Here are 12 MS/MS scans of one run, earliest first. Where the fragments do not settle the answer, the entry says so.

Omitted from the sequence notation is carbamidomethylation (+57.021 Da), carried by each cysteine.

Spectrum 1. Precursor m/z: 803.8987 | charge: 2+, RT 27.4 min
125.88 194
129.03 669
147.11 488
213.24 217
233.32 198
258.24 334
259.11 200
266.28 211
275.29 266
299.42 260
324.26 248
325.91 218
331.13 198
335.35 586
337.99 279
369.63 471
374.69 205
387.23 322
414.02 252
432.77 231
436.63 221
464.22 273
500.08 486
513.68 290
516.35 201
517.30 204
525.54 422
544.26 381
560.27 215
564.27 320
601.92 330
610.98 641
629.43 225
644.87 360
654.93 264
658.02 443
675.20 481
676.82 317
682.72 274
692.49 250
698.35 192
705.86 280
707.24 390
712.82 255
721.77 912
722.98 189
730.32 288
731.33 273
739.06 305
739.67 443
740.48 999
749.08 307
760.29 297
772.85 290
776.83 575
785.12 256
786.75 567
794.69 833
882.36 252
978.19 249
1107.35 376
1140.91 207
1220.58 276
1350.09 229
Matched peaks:
129.03  y1-H2O
147.11  y1
258.24  b2
335.35  y3
387.23  b3
500.08  b4
564.27  y5
610.98  y11++
629.43  b5
692.49  y6
730.32  b6
794.69  p-H2O++
1107.35  y10
1220.58  y11
Possible identities:
1. KEELETANKNDSTK - 0.99
Mass error: -1.1 ppm; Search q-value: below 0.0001; Source protein: DNA topoisomerase 2-beta (Top2b, Q64511)

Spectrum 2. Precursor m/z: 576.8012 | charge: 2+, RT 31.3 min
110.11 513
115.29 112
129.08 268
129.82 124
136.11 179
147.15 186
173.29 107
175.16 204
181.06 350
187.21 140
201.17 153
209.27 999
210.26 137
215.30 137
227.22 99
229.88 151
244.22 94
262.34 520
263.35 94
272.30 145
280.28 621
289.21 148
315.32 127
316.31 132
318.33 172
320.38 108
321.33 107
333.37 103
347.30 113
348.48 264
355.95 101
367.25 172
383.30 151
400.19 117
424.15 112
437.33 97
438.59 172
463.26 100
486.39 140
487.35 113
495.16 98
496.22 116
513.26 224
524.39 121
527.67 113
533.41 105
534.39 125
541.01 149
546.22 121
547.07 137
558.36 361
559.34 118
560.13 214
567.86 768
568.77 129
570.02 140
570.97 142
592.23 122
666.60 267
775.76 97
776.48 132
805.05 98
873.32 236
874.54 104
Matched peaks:
175.16  y1
181.06  a2
209.27  b2
262.34  b3-H2O
280.28  b3
383.30  y3-NH3
400.19  y3
437.33  y8++
567.86  p-H2O++
776.48  y7
Possible identities:
1. HAAPGTAFPQR - 0.99
Mass error: +3.7 ppm; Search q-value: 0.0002; Source protein: Coiled-coil domain-containing protein 117 (Ccdc117, Q6PB51)

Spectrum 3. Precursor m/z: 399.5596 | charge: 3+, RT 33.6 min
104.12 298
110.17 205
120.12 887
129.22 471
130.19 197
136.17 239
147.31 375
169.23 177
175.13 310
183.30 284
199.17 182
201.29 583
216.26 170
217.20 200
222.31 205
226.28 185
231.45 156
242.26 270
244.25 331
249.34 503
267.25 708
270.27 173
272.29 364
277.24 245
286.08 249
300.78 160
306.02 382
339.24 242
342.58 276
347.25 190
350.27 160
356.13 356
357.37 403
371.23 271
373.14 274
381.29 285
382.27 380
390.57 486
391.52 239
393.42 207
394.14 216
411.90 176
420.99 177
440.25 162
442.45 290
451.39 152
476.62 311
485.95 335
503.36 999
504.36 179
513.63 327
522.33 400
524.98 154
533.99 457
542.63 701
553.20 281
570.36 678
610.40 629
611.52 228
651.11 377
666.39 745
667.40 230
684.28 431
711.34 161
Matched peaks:
175.13  y1
272.29  y2
306.02  y5++
339.24  b3-H2O
356.13  y6++
357.37  b3
382.27  y3-H2O
420.99  y7++
513.63  y4
542.63  y9++
610.40  y5
611.52  y5 13C
684.28  b6
711.34  y6
Possible identities:
1. INEETPLKPR - 0.98
Mass error: +0.7 ppm; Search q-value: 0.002; Source protein: Neutral alpha-glucosidase C (Ganc, Q8BVW0)

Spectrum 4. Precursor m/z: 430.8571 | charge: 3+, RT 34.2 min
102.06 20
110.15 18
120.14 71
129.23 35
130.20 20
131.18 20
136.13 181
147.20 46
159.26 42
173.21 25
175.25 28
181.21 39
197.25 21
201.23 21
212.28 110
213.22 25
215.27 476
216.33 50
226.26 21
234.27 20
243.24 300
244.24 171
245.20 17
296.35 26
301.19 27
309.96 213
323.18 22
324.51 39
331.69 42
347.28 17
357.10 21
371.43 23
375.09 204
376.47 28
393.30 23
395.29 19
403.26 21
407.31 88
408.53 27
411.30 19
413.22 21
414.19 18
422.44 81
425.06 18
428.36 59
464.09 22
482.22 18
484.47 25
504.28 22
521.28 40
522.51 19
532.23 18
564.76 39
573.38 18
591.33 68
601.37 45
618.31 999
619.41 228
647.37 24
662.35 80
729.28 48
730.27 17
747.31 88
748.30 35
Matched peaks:
110.15  Imm-H
120.14  Imm-F
136.13  Imm-Y
147.20  y1
234.27  y2
331.69  y6++
371.43  y3
428.36  y4
482.22  b4
484.47  y9++
591.33  y5
662.35  y6
Possible identities:
1. YCSAFAYGHSK - 0.90
Mass error: -0.3 ppm; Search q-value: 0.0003; Source protein: Retinol dehydrogenase 12 (Rdh12, Q8BYK4)

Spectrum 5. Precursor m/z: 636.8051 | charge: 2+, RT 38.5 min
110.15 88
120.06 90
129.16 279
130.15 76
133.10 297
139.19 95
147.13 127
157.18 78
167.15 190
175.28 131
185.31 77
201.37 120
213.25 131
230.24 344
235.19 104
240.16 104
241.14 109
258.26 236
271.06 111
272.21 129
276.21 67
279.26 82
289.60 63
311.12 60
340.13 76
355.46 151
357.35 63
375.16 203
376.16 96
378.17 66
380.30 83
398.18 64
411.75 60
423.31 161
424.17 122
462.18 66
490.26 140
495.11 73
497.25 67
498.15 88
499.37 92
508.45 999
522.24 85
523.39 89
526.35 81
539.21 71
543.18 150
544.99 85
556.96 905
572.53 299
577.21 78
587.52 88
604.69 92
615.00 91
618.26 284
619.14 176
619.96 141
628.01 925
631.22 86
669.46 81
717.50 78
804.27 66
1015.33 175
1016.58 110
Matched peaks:
133.10  a1
157.18  y1-H2O
175.28  y1
230.24  a2
240.16  b2-H2O
258.26  b2
357.35  y3-H2O
375.16  y3
490.26  y4
508.45  y10++
539.21  b6-NH3
556.96  y11++
618.26  y5
628.01  p-H2O++
717.50  y6
804.27  y7
1015.33  y10
Possible identities:
1. CPPGGSVQDSLR - 0.99
Mass error: +2.2 ppm; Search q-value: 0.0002; Source protein: Retinal guanylyl cyclase 1 (Gucy2e, P52785)

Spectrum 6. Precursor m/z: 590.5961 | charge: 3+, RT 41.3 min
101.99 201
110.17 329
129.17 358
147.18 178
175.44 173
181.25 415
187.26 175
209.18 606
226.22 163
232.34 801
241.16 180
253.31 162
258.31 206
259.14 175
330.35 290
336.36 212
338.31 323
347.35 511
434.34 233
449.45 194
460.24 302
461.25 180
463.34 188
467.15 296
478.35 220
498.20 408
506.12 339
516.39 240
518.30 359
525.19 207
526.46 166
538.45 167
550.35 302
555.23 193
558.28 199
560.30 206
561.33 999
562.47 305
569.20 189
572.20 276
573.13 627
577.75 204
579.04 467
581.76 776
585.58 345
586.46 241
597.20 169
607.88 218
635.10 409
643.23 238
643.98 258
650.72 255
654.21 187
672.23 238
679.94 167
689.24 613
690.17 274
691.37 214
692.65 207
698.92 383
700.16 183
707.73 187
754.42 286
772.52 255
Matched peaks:
101.99  a1
110.17  Imm-H
232.34  y2
347.35  y3
460.24  y4
467.15  b4-H2O
550.35  y9++
561.33  y5
562.47  y5 13C
607.88  y10++
643.23  y11++ or a6
689.24  y6
690.17  y6 13C
707.73  y12++
772.52  y13++
Possible identities:
1. EPEEADHCIQTLDGR - 0.99
Mass error: -1.2 ppm; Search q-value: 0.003; Source protein: 17S U2 SnRNP complex component HTATSF1 (Htatsf1, Q8BGC0)

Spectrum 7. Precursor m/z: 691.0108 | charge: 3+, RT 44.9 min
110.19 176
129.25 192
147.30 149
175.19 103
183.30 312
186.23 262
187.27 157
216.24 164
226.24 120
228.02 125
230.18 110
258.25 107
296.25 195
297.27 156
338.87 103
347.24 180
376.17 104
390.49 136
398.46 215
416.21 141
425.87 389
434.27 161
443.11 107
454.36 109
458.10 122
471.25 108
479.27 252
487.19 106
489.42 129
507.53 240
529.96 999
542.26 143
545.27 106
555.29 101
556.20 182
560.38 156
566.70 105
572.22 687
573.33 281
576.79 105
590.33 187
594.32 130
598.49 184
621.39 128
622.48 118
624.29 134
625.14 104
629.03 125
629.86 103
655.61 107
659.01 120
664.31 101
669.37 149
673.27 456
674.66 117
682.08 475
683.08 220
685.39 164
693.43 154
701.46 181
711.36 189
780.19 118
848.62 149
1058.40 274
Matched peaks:
110.19  Imm-H
147.30  y1
258.25  y2-H2O
296.25  b3
347.24  y3
443.11  b10++
454.36  b5
507.53  b11++
529.96  y9++
572.22  y5
573.33  y5 13C
624.29  b7
693.43  b8-H2O
701.46  y6
711.36  b8
848.62  y7
1058.40  y9
Possible identities:
1. SAHGTLGSSSQPLFEPQAEK - 0.99
Mass error: +4.2 ppm; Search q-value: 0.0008; Source protein: Solute carrier organic anion transporter family member 4A1 (Slco4a1, Q8K078)

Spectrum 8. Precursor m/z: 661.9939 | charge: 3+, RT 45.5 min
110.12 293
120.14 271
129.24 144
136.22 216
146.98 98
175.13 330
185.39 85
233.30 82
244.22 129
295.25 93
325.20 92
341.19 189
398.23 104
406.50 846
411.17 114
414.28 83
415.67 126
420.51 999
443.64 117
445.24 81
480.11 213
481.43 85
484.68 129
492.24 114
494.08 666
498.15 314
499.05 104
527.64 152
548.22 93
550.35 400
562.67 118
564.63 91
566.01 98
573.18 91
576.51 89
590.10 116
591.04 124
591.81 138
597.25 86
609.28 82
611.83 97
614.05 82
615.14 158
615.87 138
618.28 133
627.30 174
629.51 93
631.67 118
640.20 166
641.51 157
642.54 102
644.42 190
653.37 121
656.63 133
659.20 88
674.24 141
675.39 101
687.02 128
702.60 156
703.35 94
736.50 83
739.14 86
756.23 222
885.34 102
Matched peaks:
110.12  Imm-H
120.14  Imm-F
175.13  y1
295.25  b5++
411.17  y3
420.51  b7++
492.24  b4
494.08  b8++
498.15  y4
499.05  y4 13C
550.35  b9++
573.18  y9++
609.28  y5-H2O
615.14  b10++
627.30  y5
756.23  y6
885.34  y7
Possible identities:
1. YGDRPIHFIEEESHVR - 0.99
Mass error: -0.0 ppm; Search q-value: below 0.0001; Source protein: Interphotoreceptor matrix proteoglycan 2 (Impg2, Q80XH2)

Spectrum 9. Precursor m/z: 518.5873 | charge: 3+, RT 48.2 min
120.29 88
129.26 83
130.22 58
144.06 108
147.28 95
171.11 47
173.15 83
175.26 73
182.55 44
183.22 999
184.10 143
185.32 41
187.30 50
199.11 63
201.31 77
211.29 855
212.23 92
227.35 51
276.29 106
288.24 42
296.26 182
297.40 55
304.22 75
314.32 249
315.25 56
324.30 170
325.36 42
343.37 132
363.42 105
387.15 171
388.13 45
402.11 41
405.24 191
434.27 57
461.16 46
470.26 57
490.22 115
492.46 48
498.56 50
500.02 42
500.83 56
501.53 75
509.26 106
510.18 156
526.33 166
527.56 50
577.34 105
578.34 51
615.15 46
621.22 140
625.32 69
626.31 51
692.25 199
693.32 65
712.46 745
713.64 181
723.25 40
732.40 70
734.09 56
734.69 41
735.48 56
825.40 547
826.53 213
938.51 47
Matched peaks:
490.22  y4 or b4
577.34  y5
578.34  y5 13C
621.22  b5
692.25  y6
693.32  y6 13C
Possible identities:
1. KM[Oxidation]VDMLQDSFPAR - 0.55
2. KMVDM[Oxidation]LQDSFPAR - 0.35
The fragments leave the site open.
Source protein: Retinaldehyde-binding protein 1 (Rlbp1, Q9Z275)

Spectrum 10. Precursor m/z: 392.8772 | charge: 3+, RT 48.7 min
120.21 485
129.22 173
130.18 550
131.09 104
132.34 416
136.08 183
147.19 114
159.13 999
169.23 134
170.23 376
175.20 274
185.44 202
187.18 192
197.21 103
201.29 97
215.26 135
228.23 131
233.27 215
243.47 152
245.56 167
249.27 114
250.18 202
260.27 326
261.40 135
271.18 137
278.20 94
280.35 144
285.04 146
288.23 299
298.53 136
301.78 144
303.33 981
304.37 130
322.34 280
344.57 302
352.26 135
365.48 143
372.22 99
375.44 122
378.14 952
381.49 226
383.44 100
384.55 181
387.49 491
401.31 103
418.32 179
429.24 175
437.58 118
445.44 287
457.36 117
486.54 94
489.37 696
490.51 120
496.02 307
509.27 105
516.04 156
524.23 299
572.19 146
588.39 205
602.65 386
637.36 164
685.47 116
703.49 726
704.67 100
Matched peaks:
159.13  Imm-W
175.20  y1
260.27  a2
288.23  b2 or b4++
301.78  y5++
303.33  y2
344.57  b5++
352.26  y6++
401.31  y3-NH3
418.32  y3
445.44  y7++
489.37  y4
490.51  y4 13C
496.02  y8++
703.49  y6
704.67  y6 13C
Possible identities:
1. WTWTIADKR - 0.99
Mass error: +0.9 ppm; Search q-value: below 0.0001; Source protein: Very long chain fatty acid elongase 4 (Elovl4, Q9EQC4)

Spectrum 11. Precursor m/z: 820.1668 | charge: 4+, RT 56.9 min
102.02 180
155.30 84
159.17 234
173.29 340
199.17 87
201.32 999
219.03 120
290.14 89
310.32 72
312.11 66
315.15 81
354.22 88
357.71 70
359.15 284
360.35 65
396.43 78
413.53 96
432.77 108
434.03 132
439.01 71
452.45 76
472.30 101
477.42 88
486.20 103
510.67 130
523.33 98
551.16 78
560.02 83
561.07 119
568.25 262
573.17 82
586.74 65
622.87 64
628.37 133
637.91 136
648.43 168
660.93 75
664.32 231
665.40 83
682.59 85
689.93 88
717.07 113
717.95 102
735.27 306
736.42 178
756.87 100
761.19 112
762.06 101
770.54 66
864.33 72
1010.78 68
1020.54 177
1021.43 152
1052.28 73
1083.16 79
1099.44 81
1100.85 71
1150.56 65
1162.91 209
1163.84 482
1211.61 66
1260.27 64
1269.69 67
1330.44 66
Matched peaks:
155.30  b2-H2O
159.17  Imm-W
173.29  b2
219.03  y2
290.14  y3
359.15  b3
360.35  b3 13C
472.30  b4
477.42  y9++
689.93  b20+++
761.19  y14++
770.54  b15-H2O++
1163.84  b11
1260.27  b24++
Possible identities:
1. TAWLQGGLAHKPAPEEAPPDEEPPKEVLAEA - 0.90
Mass error: +2.4 ppm; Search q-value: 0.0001; Source protein: Rod outer segment membrane protein 1 (Rom1, P32958)

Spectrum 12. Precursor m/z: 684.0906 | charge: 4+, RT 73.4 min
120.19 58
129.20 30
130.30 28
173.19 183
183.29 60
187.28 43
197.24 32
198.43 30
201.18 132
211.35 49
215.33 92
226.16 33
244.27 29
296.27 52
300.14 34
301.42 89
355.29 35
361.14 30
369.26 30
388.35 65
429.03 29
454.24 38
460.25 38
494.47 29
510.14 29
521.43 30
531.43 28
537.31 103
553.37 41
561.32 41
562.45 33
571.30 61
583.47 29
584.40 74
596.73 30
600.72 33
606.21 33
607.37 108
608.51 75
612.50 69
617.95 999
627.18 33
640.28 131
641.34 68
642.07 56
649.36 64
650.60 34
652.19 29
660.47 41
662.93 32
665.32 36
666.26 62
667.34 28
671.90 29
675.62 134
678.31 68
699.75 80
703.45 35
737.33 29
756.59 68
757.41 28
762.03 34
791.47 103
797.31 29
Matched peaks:
120.19  Imm-F
460.25  y3
561.32  y4
649.36  b6
660.47  y5
791.47  y6
Possible identities:
1. EGDAFELTCEAIGKPQPVMVTWVR - 0.90
Mass error: +1.1 ppm; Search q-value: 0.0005; Source protein: Cell adhesion molecule 1 (Cadm1, Q8R5M8)

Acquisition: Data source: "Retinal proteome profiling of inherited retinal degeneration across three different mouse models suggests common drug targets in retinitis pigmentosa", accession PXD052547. Taxonomy: Mus musculus. Experimental condition: material: retina; genotype: RhoP23H/WT heterozygous; health: retinitis pigmentosa model (autosomal dominant). Digestion enzyme: trypsin. The measurements used Orbitrap Fusion Lumos as the mass spectrometer and HCD for fragmentation. The fragment scans are low resolution (about ±0.5 m/z).